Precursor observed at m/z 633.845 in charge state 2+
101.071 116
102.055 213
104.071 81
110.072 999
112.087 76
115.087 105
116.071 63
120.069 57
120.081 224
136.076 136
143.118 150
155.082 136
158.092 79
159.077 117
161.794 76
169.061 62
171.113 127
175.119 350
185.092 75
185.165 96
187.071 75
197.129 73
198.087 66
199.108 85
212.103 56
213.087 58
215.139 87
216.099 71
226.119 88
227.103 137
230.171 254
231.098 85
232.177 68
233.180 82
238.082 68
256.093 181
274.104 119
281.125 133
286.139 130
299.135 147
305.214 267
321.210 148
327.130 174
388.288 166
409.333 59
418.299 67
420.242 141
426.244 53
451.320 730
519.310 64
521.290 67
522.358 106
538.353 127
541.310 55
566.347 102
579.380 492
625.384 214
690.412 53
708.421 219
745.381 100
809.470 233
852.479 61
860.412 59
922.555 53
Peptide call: EGSALTEGAK[TMTpro]
Est. probability: 0.99
Lower-ranked matches: none close
Modified residues: a TMTpro tag on K10 | Chemical formula: C47[13C]7H92N12[15N]2O20 | Calculated mass: 1265.6788 Da | Intensity explained: 35% | Bonds covered: 8 of 9 | Source protein: Band 4.1-like protein 3 (EPB41L3, Q9Y2J2) | Organism: Homo sapiens | Residues whose order the peaks leave open: E1-G2
Marked peaks: 451.320 = y1, 579.380 = y3, 305.214 = whole tag, 809.470 = y5, 708.421 = y4, 102.055 = a1, 256.093 = b3-H2O, 327.130 = b4-H2O, 274.104 = b3, 159.077 = a2, 522.358 = y2, 187.071 = b2, 216.099 = int(GSA), 198.087 = int(GSA-H2O), 169.061 = b2-H2O, 690.412 = y4-H2O, 922.555 = y6

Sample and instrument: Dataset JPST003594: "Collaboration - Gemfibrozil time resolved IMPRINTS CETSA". Source species: Homo sapiens. The protease here was trypsin. MS2 spectra: HCD, acquired on Q Exactive.